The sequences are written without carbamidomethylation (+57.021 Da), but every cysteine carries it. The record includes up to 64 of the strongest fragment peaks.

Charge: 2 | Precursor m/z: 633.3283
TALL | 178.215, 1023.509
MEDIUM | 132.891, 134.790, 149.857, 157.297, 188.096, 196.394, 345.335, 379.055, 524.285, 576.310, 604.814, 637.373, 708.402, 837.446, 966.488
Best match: K(gg)GEEALFTTR
Confidence: 0.99
PTMs: a diglycine remnant of ubiquitin on K1
Formula: C54H88N16O19
Theoretical neutral mass: 1264.6412 Da
Protein match: Translocation protein SEC62 (SEC62, Q99442)
Measured neutral mass: 1264.642 Da
Labelled peaks: y4 524.285 | y5 637.373 | y6 708.402 | y7 837.446 | y8 966.488 | y9 1023.509

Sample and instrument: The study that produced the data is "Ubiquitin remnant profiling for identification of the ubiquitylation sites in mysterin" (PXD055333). This sample is of Homo sapiens origin. Sample details: strain: HEK293T; material: cells; genotype: mysterin RING finger mutant (H4014N) overexpression; extract: K-ε-GG ubiquitin remnant peptide enrichment. Enzyme used for proteolysis: trypsin. The fragmentation method was HCD, and the measurements were made on Orbitrap Fusion Lumos.